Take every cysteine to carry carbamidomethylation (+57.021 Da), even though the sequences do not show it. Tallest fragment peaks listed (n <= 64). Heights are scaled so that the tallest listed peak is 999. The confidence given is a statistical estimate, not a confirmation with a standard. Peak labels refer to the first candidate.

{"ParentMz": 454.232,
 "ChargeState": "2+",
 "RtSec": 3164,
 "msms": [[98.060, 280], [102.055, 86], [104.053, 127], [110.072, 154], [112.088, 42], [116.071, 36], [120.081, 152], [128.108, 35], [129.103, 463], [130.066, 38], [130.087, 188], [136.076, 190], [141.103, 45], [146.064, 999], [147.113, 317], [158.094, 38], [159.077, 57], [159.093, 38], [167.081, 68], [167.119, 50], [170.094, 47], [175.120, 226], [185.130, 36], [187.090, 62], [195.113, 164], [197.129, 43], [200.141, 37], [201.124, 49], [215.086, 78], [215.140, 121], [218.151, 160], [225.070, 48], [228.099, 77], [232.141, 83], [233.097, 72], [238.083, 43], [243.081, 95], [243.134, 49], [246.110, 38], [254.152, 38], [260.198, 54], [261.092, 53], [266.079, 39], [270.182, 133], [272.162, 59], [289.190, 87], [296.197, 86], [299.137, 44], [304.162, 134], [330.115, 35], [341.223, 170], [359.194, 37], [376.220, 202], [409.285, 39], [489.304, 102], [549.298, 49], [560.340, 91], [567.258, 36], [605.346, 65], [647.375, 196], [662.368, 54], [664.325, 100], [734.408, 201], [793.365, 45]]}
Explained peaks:
147.113  y1
218.151  y2
289.190  y3
376.220  y4
489.304  y5
560.340  y6
647.375  y7
734.408  y8
261.092  b2
129.103  y1-18
130.087  y1-17
200.141  y2-18
201.124  y2-17
272.162  y3-17
359.194  y4-17
243.081  b2-18
330.115  b3-18
146.064  a1
233.097  a2
159.077  internal SA
185.130  internal AL
228.099  internal SSA-18
246.110  internal SSA
104.053  imm. M
Likeliest peptide: (+42.01)-MSSALSAAK (90%)
Elemental formula: C37H66N10O14S
Intensity explained: 53%
Cleavages seen: 8 of 8
Neutral mass: 906.449 Da
Residues the ladder does not order: none

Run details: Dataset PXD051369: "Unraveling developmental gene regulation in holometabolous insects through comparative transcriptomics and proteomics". The material is from Bombyx mori. Conditions of this sample: material: whole animal; time: pupa, day 3 post-pupation; stage: pupa. The digestion used trypsin. Mass spectrometer Orbitrap Exploris 480, fragmentation HCD.